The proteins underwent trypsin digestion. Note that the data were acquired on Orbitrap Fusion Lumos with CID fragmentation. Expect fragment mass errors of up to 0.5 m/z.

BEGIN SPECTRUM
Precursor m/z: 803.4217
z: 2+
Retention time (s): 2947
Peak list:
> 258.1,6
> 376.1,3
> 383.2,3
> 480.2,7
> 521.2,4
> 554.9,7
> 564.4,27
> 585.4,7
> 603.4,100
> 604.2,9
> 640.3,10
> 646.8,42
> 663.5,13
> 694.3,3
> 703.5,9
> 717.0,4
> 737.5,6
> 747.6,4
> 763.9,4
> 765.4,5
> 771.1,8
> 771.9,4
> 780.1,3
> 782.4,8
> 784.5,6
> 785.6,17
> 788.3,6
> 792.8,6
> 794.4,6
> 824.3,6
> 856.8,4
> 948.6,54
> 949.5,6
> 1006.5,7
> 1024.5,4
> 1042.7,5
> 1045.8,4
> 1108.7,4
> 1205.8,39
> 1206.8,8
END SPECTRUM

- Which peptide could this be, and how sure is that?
  EALSPC[+57.0215]PSTVSTK[+229.1629] (near certain, 99%)

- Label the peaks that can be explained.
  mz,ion
376.1,y1
383.2,b4-H2O
480.2,b5-H2O
554.9,y8²⁺
564.4,y3
603.4,y9²⁺
640.3,b6-H2O
646.8,y10²⁺
663.5,y4
703.5,y11²⁺
737.5,b7-H2O
747.6,y5-NH3
794.4,precursor-H2O²⁺
824.3,b8-H2O
948.6,y7
949.5,y7 M+1
1024.5,b10-H2O
1042.7,b10
1108.7,y8
1205.8,y9
1206.8,y9 M+1

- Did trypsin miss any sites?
  None were missed.

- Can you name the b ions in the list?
  b10.

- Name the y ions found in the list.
  y1, y3, y4, y7, y8, y9, y10 and y11.

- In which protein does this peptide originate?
  Calmodulin-regulated spectrin-associated protein 2 (CAMSAP2, Q08AD1), residues 670 to 682.